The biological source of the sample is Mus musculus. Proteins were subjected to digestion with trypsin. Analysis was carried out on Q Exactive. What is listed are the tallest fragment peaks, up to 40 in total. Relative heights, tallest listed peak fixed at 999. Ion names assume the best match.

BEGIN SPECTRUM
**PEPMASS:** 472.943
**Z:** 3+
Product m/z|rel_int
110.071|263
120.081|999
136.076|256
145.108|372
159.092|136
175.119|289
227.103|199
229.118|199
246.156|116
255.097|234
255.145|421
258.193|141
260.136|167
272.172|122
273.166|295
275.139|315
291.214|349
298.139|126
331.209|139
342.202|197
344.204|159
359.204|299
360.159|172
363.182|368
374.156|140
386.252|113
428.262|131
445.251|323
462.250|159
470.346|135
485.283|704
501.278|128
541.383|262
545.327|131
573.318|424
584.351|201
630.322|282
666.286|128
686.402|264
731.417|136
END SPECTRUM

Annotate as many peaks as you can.
| m/z | ion |
|---|---|
| 175.119 | y1+ +R |
| 272.172 | y2+ +P |
| 428.262 | y4+ +GV |
| 485.283 | y5+ +G |
| 584.351 | y6+ +V |
| 731.417 | y7+ +F |
| 363.182 | b2+ +(+144.10)-AM(+15.99) |
| 573.318 | b4+ +PL |
| 686.402 | b5+ +I |
| 255.145 | y2-NH3+ |
| 545.327 | a4+ |
| 120.081 | immonium F |
| 145.108 | tag ion |

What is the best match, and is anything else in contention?
(+144.10)-AM(+15.99)PLIFVGGVPR - 0.99

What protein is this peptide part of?
Protein-tyrosine sulfotransferase 2 (Tpst2, O88856), residues 66 to 77.

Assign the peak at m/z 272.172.
Assignment for m/z 272.172: y2+, i.e. the last 2 residues (PR), charge 1+.

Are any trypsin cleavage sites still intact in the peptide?
Missed cleavages: none.